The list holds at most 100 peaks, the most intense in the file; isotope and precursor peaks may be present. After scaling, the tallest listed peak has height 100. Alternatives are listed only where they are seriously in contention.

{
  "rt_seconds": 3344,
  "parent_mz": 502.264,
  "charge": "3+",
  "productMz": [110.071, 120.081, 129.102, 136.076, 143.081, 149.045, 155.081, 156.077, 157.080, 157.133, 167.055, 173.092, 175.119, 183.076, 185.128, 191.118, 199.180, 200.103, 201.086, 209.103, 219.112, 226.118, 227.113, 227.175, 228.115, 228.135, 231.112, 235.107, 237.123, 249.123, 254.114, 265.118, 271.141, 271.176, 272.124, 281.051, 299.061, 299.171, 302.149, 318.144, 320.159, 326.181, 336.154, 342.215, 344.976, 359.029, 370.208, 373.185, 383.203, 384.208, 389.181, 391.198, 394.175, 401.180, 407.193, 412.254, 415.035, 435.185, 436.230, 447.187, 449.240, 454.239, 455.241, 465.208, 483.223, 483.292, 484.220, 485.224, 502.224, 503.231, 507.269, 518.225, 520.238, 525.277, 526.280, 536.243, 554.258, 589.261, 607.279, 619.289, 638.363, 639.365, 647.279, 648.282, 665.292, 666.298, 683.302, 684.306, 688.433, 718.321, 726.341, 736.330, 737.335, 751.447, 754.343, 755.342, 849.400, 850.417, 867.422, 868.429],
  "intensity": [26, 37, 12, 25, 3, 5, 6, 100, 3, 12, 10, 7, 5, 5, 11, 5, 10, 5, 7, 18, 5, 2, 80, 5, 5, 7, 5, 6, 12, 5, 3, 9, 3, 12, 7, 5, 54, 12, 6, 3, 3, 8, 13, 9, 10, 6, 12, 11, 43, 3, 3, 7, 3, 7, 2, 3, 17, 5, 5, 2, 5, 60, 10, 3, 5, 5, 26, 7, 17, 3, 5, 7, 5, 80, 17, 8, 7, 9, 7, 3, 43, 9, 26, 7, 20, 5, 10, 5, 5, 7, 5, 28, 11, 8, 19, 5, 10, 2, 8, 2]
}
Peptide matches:
- EAAFTYAIIAAGVAH (99%)
Modified residues: none; Theoretical neutral mass: 1503.7722 Da; Share of listed intensity explained: 71%; Species: Homo sapiens; Neutral mass: 1503.770 Da; Order taken from the database: E1-A2, F4-T5
Peaks accounted for: 156.077 [y1], 227.113 [y2], 525.277 [y6], 454.239 [y5], 638.363 [y7], 383.203 [y4], 120.081 [Imm-F], 736.330 [b7-H2O], 110.071 [Imm-H], 136.076 [Imm-Y], 665.292 [b6-H2O], 754.343 [b7], 209.103 [y2-H2O], 526.280 [y6 13C], 336.154 [internal TYA], 299.171 [internal AAGV], 157.133 [internal AI-CO], 237.123 [internal TY-CO], 185.128 [internal AI], 737.335 [b7-H2O 13C], 683.302 [b6], 455.241 [y5 13C], 199.180 [internal II-CO], 639.365 [y7 13C], 265.118 [internal TY], 751.447 [y8], 326.181 [y3], 867.422 [b8], 173.092 [a2], 201.086 [b2], 401.180 [b4-H2O], 272.124 [b3], 391.198 [internal AAFT], 228.135 [internal AGV], 302.149 [internal AFT-H2O], 235.107 [internal YA], 228.115 [y2 13C], 191.118 [internal AF-CO], 755.342 [b7 13C], 183.076 [b2-H2O], 227.175 [internal II], 666.298 [b6-H2O 13C], 684.306 [b6 13C], 200.103 [internal AAG], 231.112 [internal FT-H2O], 249.123 [internal FT], 449.240 [internal TYAI], 520.238 [b5], 219.112 [internal AF], 726.341 [a7], 483.223 [internal AFTY], 157.080 [y1 13C], 384.208 [y4 13C], 320.159 [internal AFT], 143.081 [internal AA], 318.144 [internal TYA-H2O], 254.114 [b3-H2O], 868.429 [b8 13C]

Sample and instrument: In terms of species, the sample is from Homo sapiens. The spectra were recorded with HCD fragmentation.